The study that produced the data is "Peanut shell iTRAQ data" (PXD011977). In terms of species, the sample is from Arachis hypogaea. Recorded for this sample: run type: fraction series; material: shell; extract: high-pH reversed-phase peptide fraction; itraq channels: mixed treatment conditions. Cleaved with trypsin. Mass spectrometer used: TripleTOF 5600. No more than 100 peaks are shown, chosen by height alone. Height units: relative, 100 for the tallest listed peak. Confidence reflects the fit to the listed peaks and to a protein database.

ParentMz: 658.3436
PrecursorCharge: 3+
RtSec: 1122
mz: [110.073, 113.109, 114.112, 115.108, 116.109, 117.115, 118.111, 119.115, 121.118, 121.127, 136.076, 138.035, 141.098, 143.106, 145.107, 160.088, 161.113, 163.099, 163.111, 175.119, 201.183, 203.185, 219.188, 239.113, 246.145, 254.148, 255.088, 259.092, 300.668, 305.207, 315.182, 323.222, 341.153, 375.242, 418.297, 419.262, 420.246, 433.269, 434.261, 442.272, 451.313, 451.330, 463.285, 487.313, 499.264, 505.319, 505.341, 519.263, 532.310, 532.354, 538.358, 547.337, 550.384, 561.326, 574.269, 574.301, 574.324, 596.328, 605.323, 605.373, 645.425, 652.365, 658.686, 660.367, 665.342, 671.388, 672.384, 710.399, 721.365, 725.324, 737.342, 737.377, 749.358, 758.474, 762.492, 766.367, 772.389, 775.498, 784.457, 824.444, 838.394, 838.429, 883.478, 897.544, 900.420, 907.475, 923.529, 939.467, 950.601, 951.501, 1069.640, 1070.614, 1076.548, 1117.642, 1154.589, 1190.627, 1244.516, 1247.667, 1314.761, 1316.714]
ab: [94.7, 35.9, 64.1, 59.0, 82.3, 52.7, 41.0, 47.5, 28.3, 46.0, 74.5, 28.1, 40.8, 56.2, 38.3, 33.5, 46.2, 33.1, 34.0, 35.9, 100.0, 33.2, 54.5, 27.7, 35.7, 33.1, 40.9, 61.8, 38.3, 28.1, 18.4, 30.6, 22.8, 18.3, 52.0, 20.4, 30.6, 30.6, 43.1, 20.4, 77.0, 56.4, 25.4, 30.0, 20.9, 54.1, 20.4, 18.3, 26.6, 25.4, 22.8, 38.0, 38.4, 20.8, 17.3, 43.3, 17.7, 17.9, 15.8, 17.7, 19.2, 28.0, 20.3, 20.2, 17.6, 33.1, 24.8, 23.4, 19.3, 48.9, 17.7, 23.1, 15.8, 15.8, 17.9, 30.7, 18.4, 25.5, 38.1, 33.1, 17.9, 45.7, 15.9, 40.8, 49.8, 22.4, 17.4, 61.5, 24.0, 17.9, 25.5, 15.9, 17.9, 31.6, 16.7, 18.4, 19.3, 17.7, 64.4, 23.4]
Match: [+304.2054]-TGHALLHTLYGQAMR
ID confidence: 99%
Lower-ranked matches: -
Formula: C80[13C]7H141N26[15N]O23S
Theoretical neutral mass: 1972.0620 Da
Error: -26.8 ppm
Cleavages seen: 8 of 14
Order not fixed by the main ion series: T1-G2, L9-M14
Ion assignments:
m/z 110.073: imm H
m/z 113.109: tag reporter
m/z 114.112: tag reporter
m/z 115.108: tag reporter
m/z 116.109: tag reporter
m/z 117.115: tag reporter
m/z 118.111: tag reporter
m/z 119.115: tag reporter
m/z 121.118: tag reporter
m/z 136.076: imm Y
m/z 175.119: y1
m/z 300.668: b3²⁺
m/z 463.285: b2
m/z 652.365: precursor-H2O³⁺
m/z 671.388: b4
m/z 784.457: b5
m/z 838.429: y7
m/z 897.544: b6
m/z 939.467: y8
m/z 1076.548: y9
m/z 1117.642: b8-H2O